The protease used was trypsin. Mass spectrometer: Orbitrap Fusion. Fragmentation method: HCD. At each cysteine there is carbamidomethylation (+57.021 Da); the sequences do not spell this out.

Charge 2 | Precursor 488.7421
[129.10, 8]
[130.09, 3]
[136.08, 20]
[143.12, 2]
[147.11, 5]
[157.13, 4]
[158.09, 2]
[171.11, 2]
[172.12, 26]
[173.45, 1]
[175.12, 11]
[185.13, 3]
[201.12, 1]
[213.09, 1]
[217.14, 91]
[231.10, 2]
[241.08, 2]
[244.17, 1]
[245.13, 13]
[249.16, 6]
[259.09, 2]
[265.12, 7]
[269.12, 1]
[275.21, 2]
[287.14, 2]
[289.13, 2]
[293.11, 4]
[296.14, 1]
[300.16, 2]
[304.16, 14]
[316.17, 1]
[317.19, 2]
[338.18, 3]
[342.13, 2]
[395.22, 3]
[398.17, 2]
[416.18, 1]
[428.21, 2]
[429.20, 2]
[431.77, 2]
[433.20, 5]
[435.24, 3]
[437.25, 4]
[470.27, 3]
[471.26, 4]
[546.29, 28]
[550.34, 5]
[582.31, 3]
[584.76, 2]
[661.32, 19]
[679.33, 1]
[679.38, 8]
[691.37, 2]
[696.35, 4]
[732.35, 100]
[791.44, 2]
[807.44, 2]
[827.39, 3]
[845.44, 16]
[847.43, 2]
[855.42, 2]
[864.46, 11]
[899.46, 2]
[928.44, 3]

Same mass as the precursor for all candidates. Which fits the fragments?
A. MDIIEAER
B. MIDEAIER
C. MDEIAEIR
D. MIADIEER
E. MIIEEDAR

D - MIADIEER. The counts of b and y ions that match are 3 for A, 5 for B, 2 for C, 9 for D and 4 for E.

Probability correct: 0.99
Ions assigned:
- 175.12: y(1)
- 304.16: y(2)
- 433.20: y(3)
- 546.29: y(4)
- 661.32: y(5)
- 732.35: y(6)
- 845.44: y(7)
- 245.13: b(2)
- 316.17: b(3)
- 158.09: y(1)-NH3
- 287.14: y(2)-NH3
- 416.18: y(3)-NH3
- 217.14: a(2)
- 157.13: IA-CO internal
- 185.13: IA internal
- 231.10: EE-CO internal
- 241.08: EE-H2O internal
- 259.09: EE internal
- 300.16: IAD internal
- 429.20: ADIE internal
Looks chimeric with: IYEETMNFCKK (3+, m/z 488.23): y(1) 147.11, y(2) 275.21, y(3) 435.24, y(4) 582.31, y(5) 696.35, y(6) 827.39, y(7) 928.44